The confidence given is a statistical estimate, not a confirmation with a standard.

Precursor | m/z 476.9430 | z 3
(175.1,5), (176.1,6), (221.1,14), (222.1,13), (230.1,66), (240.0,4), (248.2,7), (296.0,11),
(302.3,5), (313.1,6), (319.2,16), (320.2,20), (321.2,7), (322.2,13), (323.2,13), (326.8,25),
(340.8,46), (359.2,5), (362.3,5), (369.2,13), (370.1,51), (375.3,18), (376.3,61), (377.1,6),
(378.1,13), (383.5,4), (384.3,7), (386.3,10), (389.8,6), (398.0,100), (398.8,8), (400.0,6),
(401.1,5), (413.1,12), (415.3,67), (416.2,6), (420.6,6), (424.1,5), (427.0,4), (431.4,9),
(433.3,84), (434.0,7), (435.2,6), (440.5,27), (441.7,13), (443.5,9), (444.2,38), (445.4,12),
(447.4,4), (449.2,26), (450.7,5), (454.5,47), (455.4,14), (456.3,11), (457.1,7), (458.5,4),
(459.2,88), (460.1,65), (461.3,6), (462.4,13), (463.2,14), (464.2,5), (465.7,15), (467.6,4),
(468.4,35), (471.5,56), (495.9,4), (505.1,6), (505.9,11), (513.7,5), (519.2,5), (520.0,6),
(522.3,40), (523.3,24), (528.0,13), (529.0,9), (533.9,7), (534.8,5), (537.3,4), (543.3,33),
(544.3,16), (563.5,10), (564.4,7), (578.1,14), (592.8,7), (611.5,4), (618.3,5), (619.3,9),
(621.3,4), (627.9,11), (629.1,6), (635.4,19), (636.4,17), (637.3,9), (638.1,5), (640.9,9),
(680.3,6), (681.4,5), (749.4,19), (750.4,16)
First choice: (+229.16)-EIAHNLFVTR, almost certain, 98%
PTMs: a TMT 6/10/11-plex tag on the N-terminus
Chemical formula: C62[13C]4H106N17[15N]O17
Share of listed intensity explained: 25%
Protein: GDP-D-glucose phosphorylase 1 (Gdpgp1, Q3TLS3)
Protein positions: 285-294
Taxon: Mus musculus
Stretches of unproven order: I2-A3, V8-T9
Peak labels: 175.1 is y1; 375.3 is y3; 522.3 is y4; 635.4 is y5; 749.4 is y6; 359.2 is b1; 543.3 is b3; 680.3 is b4; 340.8 is b4^2; 398.0 is b5^2; 454.5 is b6^2; 528.0 is b7^2; 627.9 is b9^2; 444.2 is y7^2 or a2; 544.3 is b3 13C

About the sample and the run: The sample was prepared from Mus musculus. Protease: trypsin. Fragment spectra were generated by CID and measured on Orbitrap Fusion Lumos. Fragments were measured at unit resolution, so match them within 0.5 m/z.